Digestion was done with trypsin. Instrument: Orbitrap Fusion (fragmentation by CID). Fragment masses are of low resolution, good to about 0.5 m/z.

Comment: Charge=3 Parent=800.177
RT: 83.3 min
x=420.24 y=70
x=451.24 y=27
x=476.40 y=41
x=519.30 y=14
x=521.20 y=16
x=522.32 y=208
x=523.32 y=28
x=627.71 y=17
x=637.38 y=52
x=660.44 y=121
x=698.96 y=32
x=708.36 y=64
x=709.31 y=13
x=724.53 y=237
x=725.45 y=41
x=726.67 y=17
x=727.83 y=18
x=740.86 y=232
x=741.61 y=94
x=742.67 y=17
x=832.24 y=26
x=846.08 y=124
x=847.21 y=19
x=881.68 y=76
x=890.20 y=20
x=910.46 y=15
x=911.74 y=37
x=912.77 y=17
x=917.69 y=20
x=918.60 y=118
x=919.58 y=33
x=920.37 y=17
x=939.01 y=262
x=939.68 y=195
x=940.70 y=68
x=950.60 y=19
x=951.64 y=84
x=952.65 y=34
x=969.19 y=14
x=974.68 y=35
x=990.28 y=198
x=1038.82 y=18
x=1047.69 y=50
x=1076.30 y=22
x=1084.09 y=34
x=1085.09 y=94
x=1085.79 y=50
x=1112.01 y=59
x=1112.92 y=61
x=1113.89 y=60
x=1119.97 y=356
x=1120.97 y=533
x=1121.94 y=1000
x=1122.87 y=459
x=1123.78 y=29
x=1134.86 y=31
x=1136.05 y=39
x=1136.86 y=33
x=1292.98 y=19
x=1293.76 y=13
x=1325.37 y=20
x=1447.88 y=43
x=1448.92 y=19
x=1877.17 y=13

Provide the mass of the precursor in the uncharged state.
Take the m/z, subtract 1.00728, multiply what remains by 3, and you get 2397.509 Da.

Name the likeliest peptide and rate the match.
[+304.2071]-DVK[+304.2071]PK[+304.2071]PIADAK[+304.2071] (prob. 99%)

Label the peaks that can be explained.
522.32,y2
637.38,y3
708.36,y4
918.60,y6
1447.88,y8
724.53,y8(2+)
990.28,y10(2+)
660.44,y10(3+)
420.24,b1
519.30,b2
951.64,b3
476.40,b3(2+)
740.86,b5(2+)
846.08,b7(2+)
881.68,b8(2+)
1877.17,b9
939.01,b9(2+)
974.68,b10(2+)
523.32,y2 M+1
709.31,y4 M+1
919.58,y6 M+1
952.65,b3 M+1
1448.92,y8 M+1

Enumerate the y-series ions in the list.
y2, y3, y4, y6, y8 and y10.